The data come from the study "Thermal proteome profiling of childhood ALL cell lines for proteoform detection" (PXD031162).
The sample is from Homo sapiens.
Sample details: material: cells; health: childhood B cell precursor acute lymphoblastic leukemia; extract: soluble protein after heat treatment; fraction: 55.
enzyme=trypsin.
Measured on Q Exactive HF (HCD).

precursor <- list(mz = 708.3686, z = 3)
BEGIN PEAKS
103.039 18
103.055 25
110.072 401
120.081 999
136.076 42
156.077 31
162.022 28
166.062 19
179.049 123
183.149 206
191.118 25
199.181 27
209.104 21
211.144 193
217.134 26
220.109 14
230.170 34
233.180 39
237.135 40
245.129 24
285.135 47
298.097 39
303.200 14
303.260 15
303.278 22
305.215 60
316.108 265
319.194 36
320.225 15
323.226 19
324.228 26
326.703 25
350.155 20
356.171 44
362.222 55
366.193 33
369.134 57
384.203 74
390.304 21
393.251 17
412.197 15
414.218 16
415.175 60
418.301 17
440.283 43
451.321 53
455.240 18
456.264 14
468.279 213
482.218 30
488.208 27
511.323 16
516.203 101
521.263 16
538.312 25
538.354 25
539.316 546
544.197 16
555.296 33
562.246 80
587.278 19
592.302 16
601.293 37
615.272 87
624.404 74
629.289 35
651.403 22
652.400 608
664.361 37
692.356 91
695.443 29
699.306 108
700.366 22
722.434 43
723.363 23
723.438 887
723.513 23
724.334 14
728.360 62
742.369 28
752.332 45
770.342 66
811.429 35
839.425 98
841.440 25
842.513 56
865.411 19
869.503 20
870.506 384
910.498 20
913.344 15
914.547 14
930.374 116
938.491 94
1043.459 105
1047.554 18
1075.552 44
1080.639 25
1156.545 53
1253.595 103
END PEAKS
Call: (tmtpro)-YAIAFPLIC(cam)AHFVHC(cam)
Confidence: almost certain
Precursor mass error: +1.1 ppm
Explained intensity: 80%
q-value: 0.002
From protein: Nck-associated protein 1-like (NCKAP1L, P55160)
Position in protein: 564-578
Species: Homo sapiens
Neutral mass: 2122.084 Da
Cleavage: one end was not made by the enzyme
Order taken from the database: none
Interpreted peaks:
120.08: imm. F
723.44: b4
652.40: b3
539.32: b2
110.07: imm. H
870.51: b5
316.11: y2
468.28: b1
183.15: int PL-CO
211.14: int PL
179.05: y1
930.37: y7
699.31: y5
1043.46: y8
1253.60: y10
516.20: int C(cam)AHF
692.36: int PLIC(cam)AH
562.25: y4
624.40: a3
384.20: int HFV
770.34: y6
305.22: cleaved tag
415.18: y3
369.13: int C(cam)AH
842.51: a5
1156.55: y9
285.14: int HF
356.17: int AHF
440.28: a1
136.08: imm. Y
237.14: int VH
298.10: y2-H2O
555.30: int PLIC(cam)A
482.22: int IC(cam)AH
695.44: a4
324.23: int PLI
217.13: int FP-CO
1080.64: b7
245.13: int FP
209.10: int AH
350.16: y5²⁺
455.24: int AHFV
521.26: int HFVH
511.32: a2